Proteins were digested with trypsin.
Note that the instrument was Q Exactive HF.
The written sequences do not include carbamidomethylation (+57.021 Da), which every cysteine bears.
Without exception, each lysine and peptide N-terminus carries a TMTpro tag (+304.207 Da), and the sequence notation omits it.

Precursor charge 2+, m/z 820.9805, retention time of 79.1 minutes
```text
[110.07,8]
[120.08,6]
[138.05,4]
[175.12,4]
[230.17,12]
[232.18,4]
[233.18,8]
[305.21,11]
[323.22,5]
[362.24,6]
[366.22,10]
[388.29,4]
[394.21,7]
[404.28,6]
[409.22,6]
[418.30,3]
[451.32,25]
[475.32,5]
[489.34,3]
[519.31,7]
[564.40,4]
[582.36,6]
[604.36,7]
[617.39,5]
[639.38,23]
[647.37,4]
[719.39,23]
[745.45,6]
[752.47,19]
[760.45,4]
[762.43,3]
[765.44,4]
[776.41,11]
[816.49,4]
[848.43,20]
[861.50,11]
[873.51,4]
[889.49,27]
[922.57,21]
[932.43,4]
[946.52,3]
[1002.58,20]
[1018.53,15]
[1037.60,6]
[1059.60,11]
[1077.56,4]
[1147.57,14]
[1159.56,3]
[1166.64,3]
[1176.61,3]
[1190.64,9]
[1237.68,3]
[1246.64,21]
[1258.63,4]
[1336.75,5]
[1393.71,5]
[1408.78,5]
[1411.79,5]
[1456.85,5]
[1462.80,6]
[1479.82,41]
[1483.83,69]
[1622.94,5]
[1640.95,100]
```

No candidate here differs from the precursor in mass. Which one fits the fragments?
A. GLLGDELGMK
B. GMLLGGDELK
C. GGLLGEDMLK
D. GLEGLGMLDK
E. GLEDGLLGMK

Choice E (GLEDGLLGMK).

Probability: 0.99
Interpreted peaks:
* 451.32 = y1
* 582.36 = y2
* 639.38 = y3
* 752.47 = y4
* 922.57 = y6
* 1037.60 = y7
* 1166.64 = y8
* 362.24 = b1
* 475.32 = b2
* 604.36 = b3
* 719.39 = b4
* 776.41 = b5
* 889.49 = b6
* 1002.58 = b7
* 1059.60 = b8
* 1190.64 = b9
* 861.50 = a6
* 1640.95 = precursor
* 305.21 = cleaved tag